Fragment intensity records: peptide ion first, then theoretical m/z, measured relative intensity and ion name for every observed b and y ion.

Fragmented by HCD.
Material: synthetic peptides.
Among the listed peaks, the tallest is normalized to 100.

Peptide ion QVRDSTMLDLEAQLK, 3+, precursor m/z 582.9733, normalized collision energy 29
147.113/9 [y1]
260.197/10 [y2]
344.175/4 [b6^2+]
351.213/4 [y6^2+]
388.255/9 [y3]
409.695/3 [b7^2+]
459.293/36 [y4]
523.750/13 [b9^2+]
588.335/62 [y5]
687.342/53 [b6]
701.419/48 [y6]
816.446/100 [y7]
818.383/86 [b7]
929.530/33 [y8]
931.467/11 [b8]
1046.494/28 [b9]
1060.571/3 [y9]

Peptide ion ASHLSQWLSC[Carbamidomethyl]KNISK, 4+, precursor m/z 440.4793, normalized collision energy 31
147.113/35 [y1]
159.076/4 [b2]
197.127/7 [y5^3+]
234.145/35 [y2]
296.135/36 [b3]
312.659/4 [b6^2+]
347.229/8 [y3]
375.202/22 [y6^2+]
405.698/4 [b7^2+]
409.219/31 [b4]
418.718/100 [y7^2+]
461.272/20 [y4]
475.260/67 [y8^2+]
496.251/17 [b5]
534.280/2 [y13^3+]
563.291/4 [y14^3+]
568.300/23 [y9^2+]
589.367/25 [y5]
624.310/35 [b6]
649.819/3 [b11^2+]
732.387/5 [y12^2+]
749.397/18 [y6]
810.389/10 [b7]
836.429/35 [y7]
949.514/6 [y8]

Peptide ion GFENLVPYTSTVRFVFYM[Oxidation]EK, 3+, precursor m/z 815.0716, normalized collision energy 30
147.113/4 [y1]
205.097/10 [b2]
276.155/4 [y2]
334.140/4 [b3]
423.191/3 [y3]
448.183/3 [b4]
561.267/11 [b5]
586.254/3 [y4]
660.335/5 [b6]
733.323/4 [y5]
762.382/5 [y12^2+]
806.412/3 [b14^2+]
843.913/3 [y13^2+]
892.440/100 [y14^2+]
920.451/1 [b8]
941.974/31 [y15^2+]
998.516/5 [y16^2+]
1021.499/1 [b9]
1055.537/4 [y17^2+]
1120.059/2 [y18^2+]
1783.872/2 [y14]

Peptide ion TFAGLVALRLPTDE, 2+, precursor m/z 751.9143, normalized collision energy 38
148.060/8 [y1]
249.123/100 [b2]
263.087/13 [y2]
320.160/21 [b3]
364.135/10 [y3]
377.182/30 [b4]
461.188/53 [y4]
490.266/12 [b5]
574.272/13 [y5]
589.334/3 [b6]
660.372/2 [b7]
730.373/27 [y6]
843.457/36 [y7]
914.494/99 [y8]
929.557/24 [b9]
1013.563/85 [y9]
1042.641/6 [b10]
1126.647/16 [y10]
1183.668/45 [y11]
1254.705/52 [y12]